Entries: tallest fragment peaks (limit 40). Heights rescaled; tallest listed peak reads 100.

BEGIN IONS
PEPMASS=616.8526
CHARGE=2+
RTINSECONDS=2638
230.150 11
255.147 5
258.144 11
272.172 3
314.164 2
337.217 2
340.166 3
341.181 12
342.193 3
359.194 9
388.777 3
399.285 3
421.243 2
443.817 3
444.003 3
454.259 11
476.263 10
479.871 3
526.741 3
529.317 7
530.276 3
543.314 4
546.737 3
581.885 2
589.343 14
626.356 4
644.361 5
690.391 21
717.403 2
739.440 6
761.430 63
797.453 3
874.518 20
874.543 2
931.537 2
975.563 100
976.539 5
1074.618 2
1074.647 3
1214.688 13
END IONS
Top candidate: [+57.0215]-TVTIATLGFPR
Estimated probability: 0.80
Precursor neutral mass: 1231.691 Da
Fragment assignments:
| m/z | ion |
|---|---|
| 230.15 | a2 |
| 255.15 | y2-NH3 |
| 258.14 | b2 |
| 272.17 | y2 |
| 341.18 | b3-H2O |
| 359.19 | b3 |
| 454.26 | b4-H2O |
| 476.26 | y4 |
| 543.31 | b5 |
| 589.34 | y5 |
| 626.36 | b6-H2O |
| 644.36 | b6 |
| 690.39 | y6 |
| 739.44 | b7-H2O |
| 761.43 | y7 |
| 874.52 | y8 |
| 975.56 | y9 |
| 1074.62 | y10 |

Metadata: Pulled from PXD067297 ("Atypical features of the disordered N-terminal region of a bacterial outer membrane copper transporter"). The sample derives from Caulobacter vibrioides NA1000. Conditions of this sample: strain: NA1000; medium: PYE. Digested with trypsin. The mass spectrometer was timsTOF Pro.